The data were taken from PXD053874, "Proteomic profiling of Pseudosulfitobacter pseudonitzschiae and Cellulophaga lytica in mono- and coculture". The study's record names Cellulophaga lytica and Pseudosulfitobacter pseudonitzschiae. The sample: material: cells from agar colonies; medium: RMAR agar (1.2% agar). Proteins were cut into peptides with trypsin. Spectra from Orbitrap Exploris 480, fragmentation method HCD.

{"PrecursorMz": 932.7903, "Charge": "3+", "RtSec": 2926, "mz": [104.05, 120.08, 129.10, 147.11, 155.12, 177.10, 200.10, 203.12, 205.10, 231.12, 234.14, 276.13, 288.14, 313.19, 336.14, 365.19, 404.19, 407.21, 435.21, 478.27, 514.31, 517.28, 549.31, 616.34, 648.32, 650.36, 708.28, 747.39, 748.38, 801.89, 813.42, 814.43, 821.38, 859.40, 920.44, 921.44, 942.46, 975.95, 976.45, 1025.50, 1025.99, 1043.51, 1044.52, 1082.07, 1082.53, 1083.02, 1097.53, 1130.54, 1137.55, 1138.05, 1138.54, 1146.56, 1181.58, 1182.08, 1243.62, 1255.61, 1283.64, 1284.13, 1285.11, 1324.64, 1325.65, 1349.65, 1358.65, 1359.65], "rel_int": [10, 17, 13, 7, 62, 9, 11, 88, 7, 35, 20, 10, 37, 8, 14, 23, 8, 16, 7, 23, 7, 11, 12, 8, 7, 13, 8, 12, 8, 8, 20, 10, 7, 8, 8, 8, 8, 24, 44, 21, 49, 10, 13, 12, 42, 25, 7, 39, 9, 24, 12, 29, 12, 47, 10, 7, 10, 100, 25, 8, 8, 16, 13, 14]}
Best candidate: VMGFAQLVSFDDKDISTEYTALMSK
Probability correct: 99%
Modifications: none
Calculated monoisotopic mass: 2795.3398 Da
Mass error: +3.3 ppm
Intensity explained: 58%
Bonds covered: 17 of 24
Source protein: 4-hydroxyphenylpyruvate dioxygenase (Celly_1077, F0REV1)
Position in protein: 206-230
Order not shown by the fragments: V1-M2, A5-L7, S9-K13
Marked peaks: 104.05 (Imm-M) | 120.08 (Imm-F) | 129.10 (y1-H2O) | 147.11 (y1) | 177.10 (int GF-CO) | 200.10 (int AQ) | 203.12 (a2) | 205.10 (int GF) | 231.12 (b2) | 234.14 (y2) | 276.13 (int GFA) | 288.14 (b3) | 313.19 (int AQL) | 336.14 (int MGF) | 365.19 (y3) | 404.19 (int GFAQ) | 407.21 (y7++) | 435.21 (b4) | 478.27 (y4) | 549.31 (y5) | 650.36 (y6) | 747.39 (b7) | 813.42 (y7) | 942.46 (y8) | 975.95 (y17++) | 976.45 (y17++ 13C) | 1025.50 (y18++) | 1025.99 (y18++ 13C) | 1043.51 (y9) | 1130.54 (y10) | 1137.55 (y20-NH3++) | 1138.05 (y20-NH3++ 13C) | 1181.58 (y21++) | 1243.62 (y11) | 1283.64 (y23++) | 1358.65 (y12) | 1359.65 (y12 13C)